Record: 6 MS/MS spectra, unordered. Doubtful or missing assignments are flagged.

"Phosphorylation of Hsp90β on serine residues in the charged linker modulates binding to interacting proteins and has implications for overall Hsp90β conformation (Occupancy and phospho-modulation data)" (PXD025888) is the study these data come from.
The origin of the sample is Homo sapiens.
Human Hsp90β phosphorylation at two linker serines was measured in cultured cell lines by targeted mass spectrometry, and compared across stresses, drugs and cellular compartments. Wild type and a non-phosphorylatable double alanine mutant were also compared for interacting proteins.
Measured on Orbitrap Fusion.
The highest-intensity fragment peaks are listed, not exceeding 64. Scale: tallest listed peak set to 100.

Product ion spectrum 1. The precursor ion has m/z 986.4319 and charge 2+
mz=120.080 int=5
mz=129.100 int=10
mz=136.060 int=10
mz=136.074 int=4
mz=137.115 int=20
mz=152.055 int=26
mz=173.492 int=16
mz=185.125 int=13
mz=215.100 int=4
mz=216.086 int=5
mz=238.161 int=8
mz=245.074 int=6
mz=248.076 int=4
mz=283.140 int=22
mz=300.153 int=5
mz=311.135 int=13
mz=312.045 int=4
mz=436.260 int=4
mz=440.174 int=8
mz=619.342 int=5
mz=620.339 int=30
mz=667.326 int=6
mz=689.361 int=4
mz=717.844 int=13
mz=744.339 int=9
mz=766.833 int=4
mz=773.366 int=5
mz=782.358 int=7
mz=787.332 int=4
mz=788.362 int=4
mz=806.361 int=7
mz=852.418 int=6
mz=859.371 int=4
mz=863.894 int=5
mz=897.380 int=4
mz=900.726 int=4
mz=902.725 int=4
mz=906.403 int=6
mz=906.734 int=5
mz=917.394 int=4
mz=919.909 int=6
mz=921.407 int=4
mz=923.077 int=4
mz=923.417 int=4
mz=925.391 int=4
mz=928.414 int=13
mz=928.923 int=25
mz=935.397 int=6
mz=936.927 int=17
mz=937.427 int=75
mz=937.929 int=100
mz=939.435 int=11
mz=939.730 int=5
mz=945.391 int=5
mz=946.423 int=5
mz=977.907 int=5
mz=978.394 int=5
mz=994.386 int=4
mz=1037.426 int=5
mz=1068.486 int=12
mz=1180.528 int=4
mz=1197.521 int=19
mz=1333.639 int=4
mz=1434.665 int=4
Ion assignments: 185.13 y1 +R(+10.01), 300.15 y2 +D, 436.26 y3 +K(+8.01), 620.34 y5 +PS, 787.33 y6 +S(+79.97), 1037.43 y8 +SY, 766.83 y12++, 311.14 b2 +FY, 440.17 b3 +E, 806.36 b6 +TK(+8.01)E, 935.40 b7 +E, 689.36 y6-H3PO4, 852.42 y7-H3PO4, 939.44 y8-H3PO4, 1068.49 y9-H3PO4, 1197.52 y10-H3PO4, 1333.64 y11-H3PO4, 667.33 y11-H3PO4++, 1434.67 y12-H3PO4, 717.84 y12-H3PO4++, 782.36 y13-H3PO4++, 863.89 y14-H3PO4++, 788.36 b6-H2O, 917.39 b7-H2O, 283.14 a2, 937.43 prec-H3PO4++, 977.91 prec-NH3++, 238.16 internal TK(+8.01), 120.08 Imm-F, 136.07 Imm-Y, 937.93 prec-H3PO4++ iso1, 978.39 prec-NH3++ iso1
Best candidate: FYETK(+8.01)EESYS(+79.97)PSK(+8.01)DR(+10.01)
Confidence in the match: 98%
Chemical formula: C64[13C]18H121N12[15N]8O33P
Intensity explained: 63%
Species: Homo sapiens
Neutral mass: 1970.849 Da
Order not shown by the fragments: F1-Y2, T4-E6, S8-Y9, P11-S12

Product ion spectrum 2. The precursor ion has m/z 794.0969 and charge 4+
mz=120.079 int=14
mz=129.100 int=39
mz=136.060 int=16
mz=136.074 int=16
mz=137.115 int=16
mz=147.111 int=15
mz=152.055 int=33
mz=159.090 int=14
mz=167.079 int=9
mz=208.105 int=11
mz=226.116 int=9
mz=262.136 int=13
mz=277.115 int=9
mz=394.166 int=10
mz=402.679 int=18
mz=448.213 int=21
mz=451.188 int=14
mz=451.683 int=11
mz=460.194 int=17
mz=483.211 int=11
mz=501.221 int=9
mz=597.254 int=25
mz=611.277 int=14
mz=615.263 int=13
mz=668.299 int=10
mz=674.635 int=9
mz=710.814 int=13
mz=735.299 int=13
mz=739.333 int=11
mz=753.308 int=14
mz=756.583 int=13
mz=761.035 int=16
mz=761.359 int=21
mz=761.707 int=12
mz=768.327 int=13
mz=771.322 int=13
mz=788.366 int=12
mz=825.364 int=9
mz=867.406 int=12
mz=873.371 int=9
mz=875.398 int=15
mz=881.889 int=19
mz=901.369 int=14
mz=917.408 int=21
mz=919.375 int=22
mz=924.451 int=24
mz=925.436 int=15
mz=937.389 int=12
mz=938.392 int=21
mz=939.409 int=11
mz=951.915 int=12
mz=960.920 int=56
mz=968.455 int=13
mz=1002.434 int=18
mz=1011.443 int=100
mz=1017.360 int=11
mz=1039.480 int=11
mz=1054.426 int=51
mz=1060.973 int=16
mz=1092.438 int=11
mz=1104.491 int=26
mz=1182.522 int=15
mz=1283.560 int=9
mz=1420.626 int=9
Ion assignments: 147.11 y1 +K, 262.14 y2 +D, 448.21 y3 +W, 611.28 y4 +Y, 1054.43 y7 +PC(+57.02)W, 1182.52 y8 +K, 1283.56 y9 +T, 1420.63 y10 +H, 710.81 y10++, 768.33 y11++ +D, 881.89 y13++ +NL, 917.41 y14++ +A, 960.92 y15++ +S, 1011.44 y16++ +T, 674.64 y16+++, 1060.97 y17++ +V, 1104.49 y18++ +S, 501.22 b4, 615.26 b5 +N, 129.10 y1-H2O, 873.37 y13-NH3++, 951.92 y15-H2O++, 1002.43 y16-H2O++, 483.21 b4-H2O, 597.25 b5-H2O, 771.32 b7-H3PO4, 136.07 Imm-Y, 159.09 Imm-W
Best candidate: ENKENSS(+79.97)PSVTSANLDHTKPC(+57.02)WYWDK
Confidence in the match: 75%
Could also be: ENKENS(+79.97)SPSVTSANLDHTKPC(+57.02)WYWDK (20%)
Species: Homo sapiens
Neutral mass: 3172.358 Da

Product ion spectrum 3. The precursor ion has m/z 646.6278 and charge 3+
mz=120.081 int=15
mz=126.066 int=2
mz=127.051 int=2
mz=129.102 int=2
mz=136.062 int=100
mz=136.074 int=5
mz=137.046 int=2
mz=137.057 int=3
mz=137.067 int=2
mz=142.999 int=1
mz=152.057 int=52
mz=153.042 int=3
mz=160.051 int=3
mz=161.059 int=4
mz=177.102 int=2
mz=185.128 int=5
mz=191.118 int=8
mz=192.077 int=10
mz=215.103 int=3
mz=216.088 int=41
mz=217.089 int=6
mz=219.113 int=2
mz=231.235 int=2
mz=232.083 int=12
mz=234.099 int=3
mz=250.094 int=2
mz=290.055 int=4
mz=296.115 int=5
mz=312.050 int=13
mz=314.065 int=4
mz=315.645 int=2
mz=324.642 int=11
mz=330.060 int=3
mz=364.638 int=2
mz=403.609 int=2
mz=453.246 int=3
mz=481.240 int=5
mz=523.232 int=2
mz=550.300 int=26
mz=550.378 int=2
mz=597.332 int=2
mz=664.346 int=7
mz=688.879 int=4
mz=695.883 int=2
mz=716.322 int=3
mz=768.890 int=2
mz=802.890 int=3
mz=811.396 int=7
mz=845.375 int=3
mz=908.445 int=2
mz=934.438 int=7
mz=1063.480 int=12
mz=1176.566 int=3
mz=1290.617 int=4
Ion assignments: no assignments
Best candidate: unassigned
Neutral mass: 1936.862 Da

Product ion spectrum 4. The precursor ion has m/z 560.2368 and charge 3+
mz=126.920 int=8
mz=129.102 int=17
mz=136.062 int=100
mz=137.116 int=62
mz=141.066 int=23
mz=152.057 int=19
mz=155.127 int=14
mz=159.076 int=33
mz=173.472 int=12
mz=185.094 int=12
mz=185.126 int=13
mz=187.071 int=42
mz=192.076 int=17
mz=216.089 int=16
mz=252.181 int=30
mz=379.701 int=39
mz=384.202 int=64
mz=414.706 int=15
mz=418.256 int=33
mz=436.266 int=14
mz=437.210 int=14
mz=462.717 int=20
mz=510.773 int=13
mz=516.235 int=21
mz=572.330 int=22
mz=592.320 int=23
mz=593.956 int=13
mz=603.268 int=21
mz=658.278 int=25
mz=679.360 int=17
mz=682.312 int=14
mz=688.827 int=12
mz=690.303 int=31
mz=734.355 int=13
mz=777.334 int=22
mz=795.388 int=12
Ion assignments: 155.13 y1 +K(+8.01), 252.18 y2 +P, 516.24 y4 +PS(+79.97), 603.27 y5 +S, 690.30 y6 +S, 777.33 y7 +S, 187.07 b2 +GE, 436.27 b4 +IK(+8.01), 137.12 y1-H2O, 592.32 y6-H3PO4, 679.36 y7-H3PO4, 418.26 b4-H2O, 159.08 a2
Best candidate: GEIK(+8.01)DSS(+79.97)PSSSPS(+79.97)PK(+8.01)
Confidence in the match: 40%
Could also be: GEIK(+8.01)DSS(+79.97)PSSS(+79.97)PSPK(+8.01) (25%); GEIK(+8.01)DS(+79.97)SPSSSPS(+79.97)PK(+8.01) (15%); GEIK(+8.01)DS(+79.97)SPSSS(+79.97)PSPK(+8.01) (10%)
Species: Homo sapiens
Neutral mass: 1677.689 Da

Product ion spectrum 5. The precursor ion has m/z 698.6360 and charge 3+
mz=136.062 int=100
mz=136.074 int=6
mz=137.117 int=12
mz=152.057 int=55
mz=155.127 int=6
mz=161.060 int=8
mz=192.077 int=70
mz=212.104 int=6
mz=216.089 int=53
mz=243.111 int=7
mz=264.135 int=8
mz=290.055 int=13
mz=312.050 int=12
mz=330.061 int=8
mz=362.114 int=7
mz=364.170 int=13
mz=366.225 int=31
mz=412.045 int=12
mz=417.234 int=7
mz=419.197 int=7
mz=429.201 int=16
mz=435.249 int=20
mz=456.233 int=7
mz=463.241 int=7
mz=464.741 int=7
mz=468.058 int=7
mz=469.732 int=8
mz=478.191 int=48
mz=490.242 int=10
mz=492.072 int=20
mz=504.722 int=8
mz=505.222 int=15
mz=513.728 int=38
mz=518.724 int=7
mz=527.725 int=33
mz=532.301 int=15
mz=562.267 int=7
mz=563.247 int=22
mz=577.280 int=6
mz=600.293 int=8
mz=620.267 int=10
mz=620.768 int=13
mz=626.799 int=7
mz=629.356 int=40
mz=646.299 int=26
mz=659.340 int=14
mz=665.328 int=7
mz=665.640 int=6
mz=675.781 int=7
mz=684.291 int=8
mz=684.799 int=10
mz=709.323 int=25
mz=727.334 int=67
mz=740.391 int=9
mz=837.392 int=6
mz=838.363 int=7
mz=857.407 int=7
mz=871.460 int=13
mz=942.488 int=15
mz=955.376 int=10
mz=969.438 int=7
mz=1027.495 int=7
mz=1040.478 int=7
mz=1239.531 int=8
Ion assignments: 155.13 y1 +K(+8.01), 366.23 y4 +PGG, 727.33 y7 +PPS(+79.97), 364.17 y7++, 969.44 y9 +NQ, 1040.48 y10 +A, 490.24 b4, 577.28 b5 +S, 955.38 b8 +S(+79.97)PN, 478.19 b8++, 527.73 b9++ +V, 563.25 b10++ +A, 1239.53 b11 +N, 620.27 b11++, 684.29 b12++ +Q, 137.12 y1-H2O, 435.25 y5-H3PO4, 532.30 y6-H3PO4, 629.36 y7-H3PO4, 709.32 y7-H2O, 837.39 y8-H2O, 838.36 y8-NH3, 419.20 y8-H2O++, 871.46 y9-H3PO4, 942.49 y10-H3PO4, 646.30 b6-H3PO4, 857.41 b8-H3PO4, 429.20 b8-H3PO4++, 518.72 b9-H2O++, 1027.50 b10-H3PO4, 675.78 b12-NH3++, 212.10 internal PN, 243.11 internal NQ, 362.11 internal PPS(+79.97), 620.77 b11++ iso1, 684.80 b12++ iso1
Best candidate: ADHR(+10.01)SS(+79.97)PNVANQPPS(+79.97)PGGK(+8.01)
Confidence in the match: 90%
Could also be: ADHR(+10.01)S(+79.97)SPNVANQPPS(+79.97)PGGK(+8.01) (5%)
Chemical formula: C67[13C]12H128N22[15N]6O34P2
Intensity explained: 52%
Species: Homo sapiens
Neutral mass: 2092.886 Da
Order not shown by the fragments: A1-R4, S6-N8, P13-S15, P16-G18

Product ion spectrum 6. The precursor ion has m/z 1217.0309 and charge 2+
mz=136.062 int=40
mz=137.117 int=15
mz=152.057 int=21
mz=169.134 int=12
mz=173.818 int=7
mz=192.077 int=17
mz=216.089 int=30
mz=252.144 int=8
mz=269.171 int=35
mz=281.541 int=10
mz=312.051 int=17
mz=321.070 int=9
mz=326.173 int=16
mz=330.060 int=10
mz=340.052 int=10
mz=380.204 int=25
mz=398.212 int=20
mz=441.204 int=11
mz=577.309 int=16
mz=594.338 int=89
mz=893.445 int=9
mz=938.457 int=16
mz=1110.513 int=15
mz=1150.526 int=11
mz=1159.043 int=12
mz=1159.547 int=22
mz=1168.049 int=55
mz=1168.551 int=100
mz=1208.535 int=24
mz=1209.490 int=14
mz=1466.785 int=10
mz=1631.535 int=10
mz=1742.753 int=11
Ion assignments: no assignments
Best candidate: no reliable match
Neutral mass: 2432.047 Da